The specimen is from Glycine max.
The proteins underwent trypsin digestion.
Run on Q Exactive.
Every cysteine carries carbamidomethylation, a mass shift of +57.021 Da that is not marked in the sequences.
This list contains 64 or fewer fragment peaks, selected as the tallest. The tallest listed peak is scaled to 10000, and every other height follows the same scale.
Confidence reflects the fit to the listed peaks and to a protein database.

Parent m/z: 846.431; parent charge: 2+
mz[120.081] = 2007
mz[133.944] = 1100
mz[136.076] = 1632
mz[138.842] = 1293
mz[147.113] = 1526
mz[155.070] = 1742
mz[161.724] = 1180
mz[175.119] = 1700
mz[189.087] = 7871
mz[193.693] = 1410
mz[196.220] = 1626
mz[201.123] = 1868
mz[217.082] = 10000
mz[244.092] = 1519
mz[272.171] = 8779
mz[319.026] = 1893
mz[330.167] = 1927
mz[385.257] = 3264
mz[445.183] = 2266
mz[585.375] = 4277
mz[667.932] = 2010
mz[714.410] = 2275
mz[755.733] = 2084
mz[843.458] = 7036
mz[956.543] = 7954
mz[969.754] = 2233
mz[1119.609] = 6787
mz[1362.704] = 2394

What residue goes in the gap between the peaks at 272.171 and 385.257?
Peak-to-peak difference 113.086; matches leucine or isoleucine (L/I), residue mass 113.084.

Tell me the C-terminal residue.
That is arginine (R).

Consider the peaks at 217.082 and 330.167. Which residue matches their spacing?
Peak-to-peak difference 113.085; matches leucine or isoleucine (L/I), residue mass 113.084.

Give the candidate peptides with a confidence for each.
SELDQYLEESLLPR (secure, 99%)

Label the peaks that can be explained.
136.08 immonium Y; 175.12 y(1); 189.09 a(2); 201.12 int SL; 217.08 b(2); 244.09 int DQ; 272.17 y(2); 330.17 b(3); 385.26 y(3); 585.38 y(5); 714.41 y(6); 843.46 y(7); 956.54 y(8); 1119.61 y(9); 1362.70 y(11)

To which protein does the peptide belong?
BED-type domain-containing protein (LOC106795489, K7M039), residues 1081 to 1094; it is shared, with other genes numbering 3.

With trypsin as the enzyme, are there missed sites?
No missed sites.

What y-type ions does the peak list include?
y1, y2, y3, y5, y6, y7, y8, y9 and y11.